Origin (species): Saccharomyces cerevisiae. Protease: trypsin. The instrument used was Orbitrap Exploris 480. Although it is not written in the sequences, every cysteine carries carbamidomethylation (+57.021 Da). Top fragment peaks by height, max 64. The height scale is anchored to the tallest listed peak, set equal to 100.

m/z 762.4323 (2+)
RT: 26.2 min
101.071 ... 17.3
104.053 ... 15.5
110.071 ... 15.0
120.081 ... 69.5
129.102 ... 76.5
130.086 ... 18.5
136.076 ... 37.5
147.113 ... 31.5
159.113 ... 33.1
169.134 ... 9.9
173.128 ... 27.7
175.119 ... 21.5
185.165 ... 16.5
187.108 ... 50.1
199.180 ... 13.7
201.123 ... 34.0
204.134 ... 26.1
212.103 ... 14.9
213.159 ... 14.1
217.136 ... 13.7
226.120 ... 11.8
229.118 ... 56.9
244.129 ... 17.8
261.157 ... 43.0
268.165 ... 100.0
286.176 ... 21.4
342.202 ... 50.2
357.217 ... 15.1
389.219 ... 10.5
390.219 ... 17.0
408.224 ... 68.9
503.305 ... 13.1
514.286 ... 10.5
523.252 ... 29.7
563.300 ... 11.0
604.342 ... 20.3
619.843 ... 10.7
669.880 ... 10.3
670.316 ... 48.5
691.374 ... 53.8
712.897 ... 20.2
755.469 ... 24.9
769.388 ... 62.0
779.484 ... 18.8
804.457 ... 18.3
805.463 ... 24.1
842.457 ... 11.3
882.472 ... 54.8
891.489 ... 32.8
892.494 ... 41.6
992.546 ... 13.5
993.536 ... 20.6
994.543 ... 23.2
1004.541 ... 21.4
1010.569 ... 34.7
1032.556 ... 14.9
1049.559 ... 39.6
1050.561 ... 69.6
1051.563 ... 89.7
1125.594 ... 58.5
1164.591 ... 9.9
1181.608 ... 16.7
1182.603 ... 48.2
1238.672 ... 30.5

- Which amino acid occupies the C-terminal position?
  K = lysine.

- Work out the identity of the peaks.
  y1 147.11; y2 204.13; y3 261.16; y4 408.22; y5 523.25; y6 670.32; y7 769.39; y8 882.47; y9 1010.57; y10 1125.59; y10^2 563.30; y11 1238.67; y11^2 619.84; y13^2 712.90; b2 187.11; b3 286.18; b5 514.29; b7 755.47; y1-H2O 129.10; y1-NH3 130.09; y3-NH3 244.13; y9-NH3 993.54; b3-H2O 268.17; a2 159.11; int VI-CO 185.17; int VI 213.16; immonium F 120.08; y9-NH3+i 994.54

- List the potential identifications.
  VSVIDKLVFDFGGK
Match confidence: 90%
Likely interfering peptide: LDLMGTSISGSALTR [z=2] - y1 175.12; b2 229.12; b3 342.20; y6 604.34; y7 691.37; y8 804.46; y9 891.49; y11 1049.56